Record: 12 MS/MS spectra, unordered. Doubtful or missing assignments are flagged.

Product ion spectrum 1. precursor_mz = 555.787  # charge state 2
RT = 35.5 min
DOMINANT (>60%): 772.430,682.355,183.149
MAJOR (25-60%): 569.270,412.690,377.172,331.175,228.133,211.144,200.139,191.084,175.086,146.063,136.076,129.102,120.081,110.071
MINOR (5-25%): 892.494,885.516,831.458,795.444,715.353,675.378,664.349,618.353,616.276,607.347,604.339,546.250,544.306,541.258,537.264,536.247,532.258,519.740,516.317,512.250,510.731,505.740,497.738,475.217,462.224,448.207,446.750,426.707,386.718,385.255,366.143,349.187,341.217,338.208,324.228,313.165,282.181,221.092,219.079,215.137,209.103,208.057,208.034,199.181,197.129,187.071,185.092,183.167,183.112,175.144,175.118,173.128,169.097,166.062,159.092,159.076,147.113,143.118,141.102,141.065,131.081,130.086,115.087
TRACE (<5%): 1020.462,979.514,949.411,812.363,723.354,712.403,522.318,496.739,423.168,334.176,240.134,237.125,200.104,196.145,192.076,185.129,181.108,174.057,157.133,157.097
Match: MSPILGYW(+15.99)K (prob. 90%)
PTMs: oxidation on W8
Molecular formula: C53H79N11O13S
Calculated mass: 1109.5580 Da
Cleavages seen: 8 of 8
Ions assigned:
  147.113 y(1)
  349.187 y(2)
  512.250 y(3)
  569.270 y(4)
  682.355 y(5)
  795.444 y(6)
  892.494 y(7)
  446.750 y(7)^2
  979.514 y(8)
  219.079 b(2)
  129.102 y(1)-H2O
  130.086 y(1)-NH3
  331.175 y(2)-H2O
  191.084 a(2)
  324.228 int PIL
  334.176 int LGY
  423.168 int GYW(+15.99)
  536.247 int LGYW(+15.99)
  136.076 Imm-Y
  159.092 Imm-W

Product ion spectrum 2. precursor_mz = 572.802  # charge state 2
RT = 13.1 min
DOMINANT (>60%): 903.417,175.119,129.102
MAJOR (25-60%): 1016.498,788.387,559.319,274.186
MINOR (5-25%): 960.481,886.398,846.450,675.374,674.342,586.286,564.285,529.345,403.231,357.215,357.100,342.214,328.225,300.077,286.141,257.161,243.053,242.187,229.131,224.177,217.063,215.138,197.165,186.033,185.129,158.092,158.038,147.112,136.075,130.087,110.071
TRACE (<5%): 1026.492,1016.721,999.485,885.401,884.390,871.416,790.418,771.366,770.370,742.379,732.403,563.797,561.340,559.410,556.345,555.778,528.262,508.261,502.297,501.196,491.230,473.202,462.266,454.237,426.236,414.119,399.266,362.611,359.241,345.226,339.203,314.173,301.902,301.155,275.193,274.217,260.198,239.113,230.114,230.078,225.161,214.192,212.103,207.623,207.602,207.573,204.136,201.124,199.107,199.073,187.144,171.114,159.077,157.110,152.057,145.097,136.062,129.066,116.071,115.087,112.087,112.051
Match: KLDNN(+0.98)GVEVR (prob. 99%)
PTMs: deamidation on N5
Molecular formula: C47H81N15O18
Calculated mass: 1143.5884 Da
Cleavages seen: 9 of 9
Ions assigned:
  175.119 y(1)
  274.186 y(2)
  403.231 y(3)
  502.297 y(4)
  559.319 y(5)
  674.342 y(6)
  788.387 y(7)
  903.417 y(8)
  1016.498 y(9)
  242.187 b(2)
  357.215 b(3)
  586.286 b(5)
  742.379 b(7)
  871.416 b(8)
  157.110 y(1)-H2O
  158.092 y(1)-NH3
  257.161 y(2)-NH3
  770.370 y(7)-H2O
  771.366 y(7)-NH3
  885.401 y(8)-H2O
  886.398 y(8)-NH3
  999.485 y(9)-NH3
  224.177 b(2)-H2O
  225.161 b(2)-NH3
  339.203 b(3)-H2O
  454.237 b(4)-NH3
  214.192 a(2)
  563.797 precursor-H2O^2
  564.285 precursor-NH3^2
  230.078 int DN
  286.141 int GVE
  112.087 Imm-R-NH3

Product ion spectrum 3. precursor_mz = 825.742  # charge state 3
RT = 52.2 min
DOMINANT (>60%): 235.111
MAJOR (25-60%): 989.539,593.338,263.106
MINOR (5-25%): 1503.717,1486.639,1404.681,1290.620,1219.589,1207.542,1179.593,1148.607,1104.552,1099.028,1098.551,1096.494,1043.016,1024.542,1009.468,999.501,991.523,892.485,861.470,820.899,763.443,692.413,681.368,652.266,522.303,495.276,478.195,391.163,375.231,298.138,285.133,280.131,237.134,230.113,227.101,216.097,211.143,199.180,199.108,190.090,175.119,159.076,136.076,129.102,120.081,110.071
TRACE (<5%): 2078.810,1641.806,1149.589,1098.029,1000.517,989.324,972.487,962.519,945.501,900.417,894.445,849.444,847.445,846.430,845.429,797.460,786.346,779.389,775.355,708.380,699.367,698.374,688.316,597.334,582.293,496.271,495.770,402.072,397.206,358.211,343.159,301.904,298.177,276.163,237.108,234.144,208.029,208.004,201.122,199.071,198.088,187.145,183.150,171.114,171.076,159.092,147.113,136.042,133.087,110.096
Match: M(+31.99)VQSPIFHVNADDPEAVAFVTR (prob. 85%) or something unlisted (prob. 15%)
PTMs: dioxidation on M1
Molecular formula: C109H167N29O35S
Calculated mass: 2474.1900 Da
Cleavages seen: 19 of 21
Ions assigned:
  175.119 y(1)
  276.163 y(2)
  375.231 y(3)
  522.303 y(4)
  593.338 y(5)
  692.413 y(6)
  763.443 y(7)
  892.485 y(8)
  989.539 y(9)
  495.276 y(9)^2
  1104.552 y(10)
  1219.589 y(11)
  1290.620 y(12)
  1404.681 y(13)
  1503.717 y(14)
  820.899 y(15)^2
  894.445 y(16)^2
  999.501 y(18)^2
  1043.016 y(19)^2
  263.106 b(2)
  391.163 b(3)
  478.195 b(4)
  1486.639 b(13)
  358.211 y(3)-NH3
  1098.029 y(20)-H2O^2
  1098.551 y(20)-NH3^2
  136.042 a(1)
  235.111 a(2)
  171.114 int AV
  183.150 int PI-CO
  198.088 int QS-H2O
  199.108 int PE-CO
  201.122 int VT
  211.143 int PI
  216.097 int QS
  227.101 int PE
  237.134 int HV
  285.133 int FH
  298.138 int PEA
  298.177 int SPI
  397.206 int PEAV
  708.380 int PIFHVN
  110.071 Imm-H
  120.081 Imm-F

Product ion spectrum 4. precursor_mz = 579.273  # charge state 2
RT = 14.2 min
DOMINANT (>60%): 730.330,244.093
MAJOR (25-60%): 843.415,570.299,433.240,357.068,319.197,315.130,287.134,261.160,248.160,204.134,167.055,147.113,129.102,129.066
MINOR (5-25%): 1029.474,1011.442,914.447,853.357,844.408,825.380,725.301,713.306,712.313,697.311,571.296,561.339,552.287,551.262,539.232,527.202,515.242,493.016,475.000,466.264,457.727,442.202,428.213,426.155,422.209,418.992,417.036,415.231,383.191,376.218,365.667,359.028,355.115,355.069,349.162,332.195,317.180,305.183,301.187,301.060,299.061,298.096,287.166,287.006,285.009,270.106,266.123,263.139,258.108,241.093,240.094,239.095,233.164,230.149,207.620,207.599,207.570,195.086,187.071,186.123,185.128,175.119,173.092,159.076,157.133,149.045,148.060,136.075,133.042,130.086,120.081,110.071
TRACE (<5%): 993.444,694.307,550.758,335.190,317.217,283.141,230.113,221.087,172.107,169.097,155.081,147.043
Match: GADALC(+57.02)HGATGK (prob. 99%)
PTMs: carbamidomethylation on C6
Molecular formula: C46H76N16O17S
Calculated mass: 1156.5295 Da
Cleavages seen: 11 of 11
Cleavage: one end was not made by the enzyme
Ions assigned:
  147.113 y(1)
  204.134 y(2)
  305.183 y(3)
  376.218 y(4)
  433.240 y(5)
  570.299 y(6)
  730.330 y(7)
  365.667 y(7)^2
  843.415 y(8)
  422.209 y(8)^2
  914.447 y(9)
  457.727 y(9)^2
  1029.474 y(10)
  515.242 y(10)^2
  550.758 y(11)^2
  129.066 b(2)
  244.093 b(3)
  315.130 b(4)
  428.213 b(5)
  725.301 b(7)
  853.357 b(9)
  129.102 y(1)-H2O
  130.086 y(1)-NH3
  186.123 y(2)-H2O
  415.231 y(5)-H2O
  552.287 y(6)-H2O
  712.313 y(7)-H2O
  713.306 y(7)-NH3
  287.134 a(4)
  697.311 a(7)
  155.081 int AT-H2O
  157.133 int AL-CO
  159.076 int TG
  173.092 int AT
  185.128 int AL
  187.071 int AD
  195.086 int HG
  230.113 int GAT
  258.108 int ADA
  266.123 int HGA
  298.096 int C(+57.02)H
  355.115 int C(+57.02)HG
  426.155 int C(+57.02)HGA
  110.071 Imm-H
  133.042 Imm-C(cam)
  551.262 y(11)^2 M+1

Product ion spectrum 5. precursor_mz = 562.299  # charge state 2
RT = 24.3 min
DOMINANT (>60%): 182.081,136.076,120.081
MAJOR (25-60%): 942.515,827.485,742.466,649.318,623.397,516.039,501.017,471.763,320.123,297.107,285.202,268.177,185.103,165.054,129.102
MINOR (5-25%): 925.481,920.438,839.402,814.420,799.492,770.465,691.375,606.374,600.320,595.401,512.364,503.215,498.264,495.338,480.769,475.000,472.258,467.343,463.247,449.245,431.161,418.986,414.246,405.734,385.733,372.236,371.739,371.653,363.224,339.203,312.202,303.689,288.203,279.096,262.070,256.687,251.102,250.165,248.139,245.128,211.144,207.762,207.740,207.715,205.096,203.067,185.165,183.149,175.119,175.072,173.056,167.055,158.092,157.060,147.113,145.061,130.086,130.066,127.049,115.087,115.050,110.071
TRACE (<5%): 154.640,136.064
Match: KRPLQFGDY (prob. 99%)
PTMs: none
Molecular formula: C52H78N14O14
Calculated mass: 1122.5822 Da
Cleavages seen: 6 of 8
Cleavage: one end was not made by the enzyme
Ions assigned:
  182.081 y(1)
  297.107 y(2)
  285.202 b(2)
  495.338 b(4)
  623.397 b(5)
  312.202 b(5)^2
  770.465 b(6)
  385.733 b(6)^2
  827.485 b(7)
  414.246 b(7)^2
  942.515 b(8)
  471.763 b(8)^2
  279.096 y(2)-H2O
  268.177 b(2)-NH3
  606.374 b(5)-NH3
  303.689 b(5)-NH3^2
  405.734 b(7)-NH3^2
  925.481 b(8)-NH3
  463.247 b(8)-NH3^2
  467.343 a(4)
  595.401 a(5)
  742.466 a(6)
  799.492 a(7)
  145.061 int GD-CO
  173.056 int GD
  183.149 int PL-CO
  205.096 int FG
  211.144 int PL
  320.123 int FGD
  339.203 int PLQ
  120.081 Imm-F
  136.076 Imm-Y

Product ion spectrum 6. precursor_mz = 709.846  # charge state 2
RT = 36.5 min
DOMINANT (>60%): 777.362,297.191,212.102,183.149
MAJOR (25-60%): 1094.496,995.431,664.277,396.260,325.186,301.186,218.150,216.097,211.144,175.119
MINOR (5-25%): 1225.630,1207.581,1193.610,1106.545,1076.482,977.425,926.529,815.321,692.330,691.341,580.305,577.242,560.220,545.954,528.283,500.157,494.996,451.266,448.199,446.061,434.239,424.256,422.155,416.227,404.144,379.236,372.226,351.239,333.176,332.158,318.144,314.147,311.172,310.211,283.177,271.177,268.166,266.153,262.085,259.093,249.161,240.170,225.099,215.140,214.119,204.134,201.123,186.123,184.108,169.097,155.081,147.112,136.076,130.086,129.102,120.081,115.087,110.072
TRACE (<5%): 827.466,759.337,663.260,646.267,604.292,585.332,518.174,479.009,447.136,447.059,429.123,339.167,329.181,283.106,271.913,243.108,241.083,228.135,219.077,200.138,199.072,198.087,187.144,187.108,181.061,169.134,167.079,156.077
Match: GGPIVW(+31.99)LSEDDAK (prob. 90%)
PTMs: dioxidation on W6
Molecular formula: C62H95N15O23
Calculated mass: 1417.6725 Da
Cleavages seen: 10 of 12
Ions assigned:
  147.112 y(1)
  218.150 y(2)
  333.176 y(3)
  448.199 y(4)
  577.242 y(5)
  664.277 y(6)
  777.362 y(7)
  995.431 y(8)
  1094.496 y(9)
  1207.581 y(10)
  604.292 y(10)^2
  212.102 b(3)
  325.186 b(4)
  424.256 b(5)
  129.102 y(1)-H2O
  130.086 y(1)-NH3
  200.138 y(2)-H2O
  201.123 y(2)-NH3
  560.220 y(5)-NH3
  646.267 y(6)-H2O
  977.425 y(8)-H2O
  1076.482 y(9)-H2O
  184.108 a(3)
  297.191 a(4)
  396.260 a(5)
  268.166 int GPI
  310.211 int PIV
  447.136 int SEDD
  528.283 int PIVW(+31.99)

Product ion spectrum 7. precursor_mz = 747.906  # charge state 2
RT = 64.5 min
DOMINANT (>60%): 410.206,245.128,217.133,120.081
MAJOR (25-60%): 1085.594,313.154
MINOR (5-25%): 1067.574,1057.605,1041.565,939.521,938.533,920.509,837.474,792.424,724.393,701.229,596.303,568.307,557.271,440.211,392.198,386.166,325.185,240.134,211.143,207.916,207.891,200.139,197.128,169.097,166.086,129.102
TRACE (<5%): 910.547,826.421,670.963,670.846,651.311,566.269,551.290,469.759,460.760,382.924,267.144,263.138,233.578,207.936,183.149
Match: KPLNDGVLTFPFF (prob. 99%)
PTMs: none
Molecular formula: C74H107N15O18
Calculated mass: 1493.7919 Da
Cleavages seen: 7 of 12
Cleavage: one end was not made by the enzyme
Ions assigned:
  166.086 y(1)
  313.154 y(2)
  410.206 y(3)
  557.271 y(4)
  568.307 b(5)
  724.393 b(7)
  837.474 b(8)
  938.533 b(9)
  1085.594 b(10)
  392.198 y(3)-H2O
  551.290 b(5)-NH3
  920.509 b(9)-H2O
  460.760 b(9)-H2O^2
  1067.574 b(10)-H2O
  1057.605 a(10)
  183.149 int PL-CO
  211.143 int PL
  217.133 int FP-CO
  245.128 int FP
  325.185 int PLN
  386.166 int NDGV
  440.211 int PLND
  596.303 int PLNDGV
  120.081 Imm-F

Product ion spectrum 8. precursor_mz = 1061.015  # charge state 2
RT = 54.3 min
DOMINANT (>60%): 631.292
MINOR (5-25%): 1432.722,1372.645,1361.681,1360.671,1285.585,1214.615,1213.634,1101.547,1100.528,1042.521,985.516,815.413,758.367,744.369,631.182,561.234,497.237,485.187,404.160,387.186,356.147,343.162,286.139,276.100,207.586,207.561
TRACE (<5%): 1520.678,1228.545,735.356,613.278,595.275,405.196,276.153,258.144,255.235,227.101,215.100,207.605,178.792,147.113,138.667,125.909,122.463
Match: VDAAGM(+15.99)QAFIDGLALPEEEK picked at isotope +1 (prob. 98%)
PTMs: oxidation on M6
Molecular formula: C92H146N22O33S
Calculated mass: 2119.0143 Da
Cleavages seen: 12 of 19
Ions assigned:
  147.113 y(1)
  276.153 y(2)
  405.196 y(3)
  631.292 y(5)
  744.369 y(6)
  815.413 y(7)
  985.516 y(9)
  1100.528 y(10)
  1213.634 y(11)
  215.100 b(2)
  286.139 b(3)
  561.234 b(6)
  387.186 y(3)-H2O
  613.278 y(5)-H2O
  497.237 b(6)-CH4SO
  258.144 a(3)
  227.101 int PE
  276.100 int M(+15.99)Q
  356.147 int PEE
  404.160 int AGM(+15.99)Q
  485.187 int PEEE

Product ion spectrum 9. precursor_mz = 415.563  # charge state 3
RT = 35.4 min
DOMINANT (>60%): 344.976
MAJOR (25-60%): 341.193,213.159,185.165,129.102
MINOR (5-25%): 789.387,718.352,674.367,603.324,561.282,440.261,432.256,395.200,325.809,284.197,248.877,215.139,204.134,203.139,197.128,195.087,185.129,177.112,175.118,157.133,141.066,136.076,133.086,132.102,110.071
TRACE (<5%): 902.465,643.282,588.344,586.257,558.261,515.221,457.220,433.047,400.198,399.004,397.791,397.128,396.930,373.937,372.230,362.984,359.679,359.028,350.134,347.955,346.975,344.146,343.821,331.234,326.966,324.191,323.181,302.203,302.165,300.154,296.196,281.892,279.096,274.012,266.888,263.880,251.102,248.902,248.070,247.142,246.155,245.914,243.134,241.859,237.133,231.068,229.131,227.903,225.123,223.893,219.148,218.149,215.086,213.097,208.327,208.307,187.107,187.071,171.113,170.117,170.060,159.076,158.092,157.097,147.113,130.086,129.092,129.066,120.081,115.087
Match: ELVIADYVHGK picked at isotope +1 (prob. 99%)
PTMs: none
Molecular formula: C57H90N14O17
Calculated mass: 1242.6608 Da
Cleavages seen: 9 of 10
Ions assigned:
  147.113 y(1)
  204.134 y(2)
  341.193 y(3)
  440.261 y(4)
  603.324 y(5)
  302.165 y(5)^2
  718.352 y(6)
  359.679 y(6)^2
  789.387 y(7)
  395.200 y(7)^2
  902.465 y(8)
  243.134 b(2)
  129.102 y(1)-H2O
  130.086 y(1)-NH3
  187.107 y(2)-NH3
  323.181 y(3)-H2O
  225.123 b(2)-H2O
  324.191 b(3)-H2O
  215.139 a(2)
  284.197 int VIA
  300.154 int IAD
  350.134 int ADY
  400.198 int YVH
  457.220 int YVHG
  515.221 int DYVH
  110.071 Imm-H
  136.076 Imm-Y

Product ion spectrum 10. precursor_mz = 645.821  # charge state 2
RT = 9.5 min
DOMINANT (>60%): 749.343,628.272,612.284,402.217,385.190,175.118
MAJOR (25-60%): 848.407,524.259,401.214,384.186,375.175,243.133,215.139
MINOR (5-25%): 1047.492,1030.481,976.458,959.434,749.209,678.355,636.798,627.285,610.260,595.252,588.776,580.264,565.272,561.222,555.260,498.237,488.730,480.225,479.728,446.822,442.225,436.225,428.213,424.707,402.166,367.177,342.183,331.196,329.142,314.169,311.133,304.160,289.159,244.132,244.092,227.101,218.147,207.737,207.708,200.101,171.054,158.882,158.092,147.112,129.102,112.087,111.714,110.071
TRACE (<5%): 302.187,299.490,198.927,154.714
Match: IEAQVHGGGHER picked at isotope +1 (prob. 99%)
PTMs: none
Molecular formula: C53H84N20O18
Calculated mass: 1288.6272 Da
Cleavages seen: 10 of 11
Ions assigned:
  175.118 y(1)
  304.160 y(2)
  498.237 y(4)
  555.260 y(5)
  612.284 y(6)
  749.343 y(7)
  375.175 y(7)^2
  848.407 y(8)
  424.707 y(8)^2
  976.458 y(9)
  488.730 y(9)^2
  1047.492 y(10)
  524.259 y(10)^2
  588.776 y(11)^2
  243.133 b(2)
  314.169 b(3)
  442.225 b(4)
  678.355 b(6)
  158.092 y(1)-NH3
  480.225 y(4)-H2O
  595.252 y(6)-NH3
  959.434 y(9)-NH3
  479.728 y(9)-H2O^2
  1030.481 y(10)-NH3
  580.264 y(11)-NH3^2
  215.139 a(2)
  636.798 precursor-NH3^2
  200.101 int AQ
  311.133 int EAQ-H2O
  329.142 int EAQ
  428.213 int EAQV
  436.225 int AQVH
  110.071 Imm-H
  112.087 Imm-R-NH3

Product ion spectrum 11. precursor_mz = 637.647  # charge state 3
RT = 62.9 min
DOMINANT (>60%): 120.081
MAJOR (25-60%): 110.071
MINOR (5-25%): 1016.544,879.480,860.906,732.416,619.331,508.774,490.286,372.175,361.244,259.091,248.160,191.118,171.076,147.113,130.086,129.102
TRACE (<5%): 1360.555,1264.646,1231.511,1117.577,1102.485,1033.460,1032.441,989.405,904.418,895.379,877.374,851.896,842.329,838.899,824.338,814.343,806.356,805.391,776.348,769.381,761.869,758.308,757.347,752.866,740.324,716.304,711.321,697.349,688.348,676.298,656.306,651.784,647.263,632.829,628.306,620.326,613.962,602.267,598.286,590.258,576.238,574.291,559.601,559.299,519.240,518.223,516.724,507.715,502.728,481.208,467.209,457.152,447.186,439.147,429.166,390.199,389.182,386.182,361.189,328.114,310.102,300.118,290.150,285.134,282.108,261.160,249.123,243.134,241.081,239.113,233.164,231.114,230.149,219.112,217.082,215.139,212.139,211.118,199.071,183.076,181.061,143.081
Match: AFT(-18.01)SEEFTHFLEELTK (prob. 80%) or something unlisted (prob. 20%)
Ions assigned:
  147.113 y(1)
  248.160 y(2)
  361.244 y(3)
  490.286 y(4)
  619.331 y(5)
  732.416 y(6)
  879.480 y(7)
  1016.544 y(8)
  508.774 y(8)^2
  1117.577 y(9)
  559.299 y(9)^2
  1264.646 y(10)
  632.829 y(10)^2
  697.349 y(11)^2
  761.869 y(12)^2
  805.391 y(13)^2
  613.962 y(15)^3
  219.112 b(2)
  389.182 b(4)
  518.223 b(5)
  647.263 b(6)
  895.379 b(8)
  1032.441 b(9)
  516.724 b(9)^2
  590.258 b(10)^2
  711.321 b(12)^2
  129.102 y(1)-H2O
  130.086 y(1)-NH3
  230.149 y(2)-H2O
  688.348 y(11)-H2O^2
  752.866 y(12)-H2O^2
  877.374 b(8)-H2O
  507.715 b(9)-H2O^2
  191.118 a(2)
  361.189 a(4)
  143.081 int T(-18.01)S-CO
  171.076 int T(-18.01)S
  199.071 int SE-H2O
  211.118 int TH-CO
  215.139 int LT
  217.082 int SE
  231.114 int FT(-18.01)
  233.164 int FL-CO
  239.113 int TH
  241.081 int EE-H2O
  243.134 int LE
  249.123 int FT
  259.091 int EE
  261.160 int FL
  282.108 int T(-18.01)SE-H2O
  285.134 int HF
  300.118 int T(-18.01)SE
  372.175 int LEE
  386.182 int FTH
  390.199 int FLE
  447.186 int FT(-18.01)SE
  110.071 Imm-H
  120.081 Imm-F

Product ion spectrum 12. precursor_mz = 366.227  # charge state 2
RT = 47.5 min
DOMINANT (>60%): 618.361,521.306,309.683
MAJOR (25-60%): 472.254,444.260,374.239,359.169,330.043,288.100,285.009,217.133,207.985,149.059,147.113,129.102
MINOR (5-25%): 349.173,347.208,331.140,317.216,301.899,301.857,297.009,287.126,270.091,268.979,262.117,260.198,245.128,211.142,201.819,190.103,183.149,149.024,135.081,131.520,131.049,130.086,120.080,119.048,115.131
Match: IPFGGIK (prob. 99%)
PTMs: none
Molecular formula: C36H58N8O8
Calculated mass: 730.4378 Da
Cleavages seen: 6 of 6
Cleavage: one end was not made by the enzyme
Ions assigned:
  147.113 y(1)
  260.198 y(2)
  317.216 y(3)
  374.239 y(4)
  521.306 y(5)
  618.361 y(6)
  309.683 y(6)^2
  211.142 b(2)
  472.254 b(5)
  129.102 y(1)-H2O
  130.086 y(1)-NH3
  183.149 a(2)
  444.260 a(5)
  217.133 int PF-CO
  245.128 int PF
  262.117 int FGG
  359.169 int PFGG
  120.080 Imm-F

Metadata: Enzymatic digestion was performed using trypsin. The mass spectrometer used was Q Exactive, with HCD as the fragmentation method.